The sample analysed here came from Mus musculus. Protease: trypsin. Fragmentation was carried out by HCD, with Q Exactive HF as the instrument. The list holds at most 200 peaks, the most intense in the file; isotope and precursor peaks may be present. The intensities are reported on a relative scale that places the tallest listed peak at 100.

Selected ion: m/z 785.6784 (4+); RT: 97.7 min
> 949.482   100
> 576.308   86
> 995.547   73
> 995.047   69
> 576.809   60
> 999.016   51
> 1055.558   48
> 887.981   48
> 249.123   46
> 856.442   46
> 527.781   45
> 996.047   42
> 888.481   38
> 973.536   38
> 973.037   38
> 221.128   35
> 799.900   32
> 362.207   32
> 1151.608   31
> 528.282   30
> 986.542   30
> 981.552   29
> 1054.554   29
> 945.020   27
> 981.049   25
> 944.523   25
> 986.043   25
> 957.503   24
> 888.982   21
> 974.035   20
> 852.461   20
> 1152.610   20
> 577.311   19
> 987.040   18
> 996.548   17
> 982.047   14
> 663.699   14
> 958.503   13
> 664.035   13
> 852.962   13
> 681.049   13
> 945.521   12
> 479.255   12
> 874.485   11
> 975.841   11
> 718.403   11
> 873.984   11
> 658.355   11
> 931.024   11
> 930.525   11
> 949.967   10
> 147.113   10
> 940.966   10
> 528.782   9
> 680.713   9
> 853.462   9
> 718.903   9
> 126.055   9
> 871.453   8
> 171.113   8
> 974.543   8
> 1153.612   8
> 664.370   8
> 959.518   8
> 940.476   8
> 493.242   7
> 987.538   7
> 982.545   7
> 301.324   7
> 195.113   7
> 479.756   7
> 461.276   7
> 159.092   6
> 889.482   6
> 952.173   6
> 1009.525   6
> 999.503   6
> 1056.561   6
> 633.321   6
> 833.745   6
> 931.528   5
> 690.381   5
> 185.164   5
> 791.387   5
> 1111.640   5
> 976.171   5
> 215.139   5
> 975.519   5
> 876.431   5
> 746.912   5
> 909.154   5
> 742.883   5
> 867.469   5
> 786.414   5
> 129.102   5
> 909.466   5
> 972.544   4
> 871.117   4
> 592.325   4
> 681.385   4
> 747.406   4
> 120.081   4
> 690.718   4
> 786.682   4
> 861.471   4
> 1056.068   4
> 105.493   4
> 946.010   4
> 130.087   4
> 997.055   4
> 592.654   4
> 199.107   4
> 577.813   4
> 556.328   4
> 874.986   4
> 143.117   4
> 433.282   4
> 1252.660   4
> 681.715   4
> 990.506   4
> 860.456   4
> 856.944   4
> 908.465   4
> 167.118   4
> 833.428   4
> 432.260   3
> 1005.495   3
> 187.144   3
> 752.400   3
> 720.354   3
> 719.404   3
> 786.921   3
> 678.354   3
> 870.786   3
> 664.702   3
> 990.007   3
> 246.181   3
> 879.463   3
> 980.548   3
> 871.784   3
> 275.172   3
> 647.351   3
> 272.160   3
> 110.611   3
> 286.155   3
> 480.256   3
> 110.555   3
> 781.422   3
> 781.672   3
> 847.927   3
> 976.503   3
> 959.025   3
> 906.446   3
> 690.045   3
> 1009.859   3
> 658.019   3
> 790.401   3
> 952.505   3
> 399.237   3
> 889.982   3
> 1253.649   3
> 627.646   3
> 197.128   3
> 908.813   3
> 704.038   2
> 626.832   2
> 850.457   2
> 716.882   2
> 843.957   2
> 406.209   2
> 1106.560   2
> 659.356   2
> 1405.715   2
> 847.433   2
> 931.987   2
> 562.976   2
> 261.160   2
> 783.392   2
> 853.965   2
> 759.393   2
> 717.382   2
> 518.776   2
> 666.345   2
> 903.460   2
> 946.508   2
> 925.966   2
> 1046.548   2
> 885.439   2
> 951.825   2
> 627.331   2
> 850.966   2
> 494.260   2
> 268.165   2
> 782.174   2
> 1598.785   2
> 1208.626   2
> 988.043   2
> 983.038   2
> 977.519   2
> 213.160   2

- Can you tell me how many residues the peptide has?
  30 amino acid residues.

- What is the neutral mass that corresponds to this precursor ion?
  3138.684 Da. Working: subtract the proton mass 1.00728 from the m/z, then multiply by 4.

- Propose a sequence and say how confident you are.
  GLTPARAAEILARDGPNALTPPPTTPEWVK
Posterior probability: 0.99
Also possible: -

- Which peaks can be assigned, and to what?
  {"147.113": "y1", "246.181": "y2", "432.260": "y3", "658.355": "y5", "860.456": "y7", "957.503": "y8", "479.255": "y8(2+)", "1054.554": "y9", "527.781": "y9(2+)", "1151.608": "y10", "576.308": "y10(2+)", "1252.660": "y11", "626.832": "y11(2+)", "171.113": "b2", "272.160": "b3", "867.469": "b9", "980.548": "b10", "718.403": "b14(2+)", "746.912": "b15(2+)", "852.461": "b17(2+)", "887.981": "b18(2+)", "592.325": "b18(3+)", "944.523": "b19(2+)", "995.047": "b20(2+)", "663.699": "b20(3+)", "129.102": "y1-H2O", "130.087": "y1-NH3", "940.476": "y8-NH3", "518.776": "y9-H2O(2+)", "843.957": "b17-NH3(2+)", "879.463": "b18-NH3(2+)", "986.043": "b20-H2O(2+)", "143.117": "a2", "781.422": "parent-NH3(4+)", "167.118": "internal-PP-CO", "187.144": "internal-LT-CO", "195.113": "internal-PP", "197.128": "internal-LT-H2O", "199.107": "internal-TP", "215.139": "internal-LT", "286.155": "internal-WV", "494.260": "internal-PPPTT", "159.092": "imm W", "479.756": "y8(2+)+i", "480.256": "y8(2+)+2i", "528.282": "y9(2+)+i", "528.782": "y9(2+)+2i", "576.809": "y10(2+)+i", "577.311": "y10(2+)+2i", "577.813": "y10(2+)+3i", "592.654": "b18(3+)+i", "627.331": "y11(2+)+i", "659.356": "y5+i", "664.035": "b20(3+)+i", "664.370": "b20(3+)+2i", "664.702": "b20(3+)+3i", "718.903": "b14(2+)+i", "719.404": "b14(2+)+2i", "781.672": "parent-NH3(4+)+i", "852.962": "b17(2+)+i", "853.462": "b17(2+)+2i", "853.965": "b17(2+)+3i", "888.481": "b18(2+)+i", "888.982": "b18(2+)+2i", "889.482": "b18(2+)+3i", "945.020": "b19(2+)+i", "945.521": "b19(2+)+2i", "958.503": "y8+i", "986.542": "b20-H2O(2+)+i", "987.040": "b20-H2O(2+)+2i", "987.538": "b20-H2O(2+)+3i", "995.547": "b20(2+)+i", "996.047": "b20(2+)+2i", "996.548": "b20(2+)+3i", "1152.610": "y10+i", "1153.612": "y10+2i"}